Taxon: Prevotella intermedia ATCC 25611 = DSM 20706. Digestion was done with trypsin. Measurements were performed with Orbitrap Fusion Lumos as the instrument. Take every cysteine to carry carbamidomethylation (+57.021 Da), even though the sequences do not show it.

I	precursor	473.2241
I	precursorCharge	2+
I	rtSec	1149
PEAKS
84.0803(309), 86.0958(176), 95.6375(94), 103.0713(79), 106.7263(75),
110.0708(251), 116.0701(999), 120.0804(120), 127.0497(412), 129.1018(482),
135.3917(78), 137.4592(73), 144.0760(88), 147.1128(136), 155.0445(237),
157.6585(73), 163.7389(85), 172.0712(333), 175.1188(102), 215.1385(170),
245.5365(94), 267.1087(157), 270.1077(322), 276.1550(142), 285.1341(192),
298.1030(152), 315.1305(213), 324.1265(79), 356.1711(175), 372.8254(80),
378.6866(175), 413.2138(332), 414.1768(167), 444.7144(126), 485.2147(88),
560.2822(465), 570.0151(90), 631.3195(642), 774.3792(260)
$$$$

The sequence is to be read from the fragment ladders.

For precursor m/z 473.2241 and charge 2+: neutral mass 944.434 Da.

y ladder from the C-terminus, baseline water + proton = 19.018:
y1 147.1128: +128.0950 = K
y2 276.1550: +129.0422 = E
y3 413.2138: +137.0588 = H
y4 560.2822: +147.0684 = F
y5 631.3195: +71.0373 = A
y6 774.3792: +143.0597 = E(+14.02)
Between the last y ion and the whole peptide (MH+): 171.06 = a gap that could be G + N

Stepping through the b ions from the N-terminus, beginning from a proton (1.007):
b2 172.0712: +171.0639 = a gap that could be G + N
b3 315.1305: +143.0593 = E(+14.02)

From these steps alone: {171.0639}E(me)AFHEK.

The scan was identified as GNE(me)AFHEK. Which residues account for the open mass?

171.0639 Da is GN, whose residues add up to 171.064.
Total: 944.435 Da calculated, 944.434 Da from the precursor.

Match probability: 0.90
Fragment annotation: {"147.11": "y1+", "276.16": "y2+", "413.21": "y3+", "560.28": "y4+", "631.32": "y5+", "774.38": "y6+", "444.71": "y7++", "172.07": "b2+", "315.13": "b3+", "129.10": "y1-H2O+", "378.69": "y6-H2O++", "155.04": "b2-NH3+", "298.10": "b3-NH3+", "144.08": "a2+", "267.11": "int(HE)", "285.13": "int(FH)", "356.17": "int(AFH)", "414.18": "int(FHE)", "485.21": "int(AFHE)", "84.08": "imm. K-NH3", "110.07": "imm. H", "120.08": "imm. F"}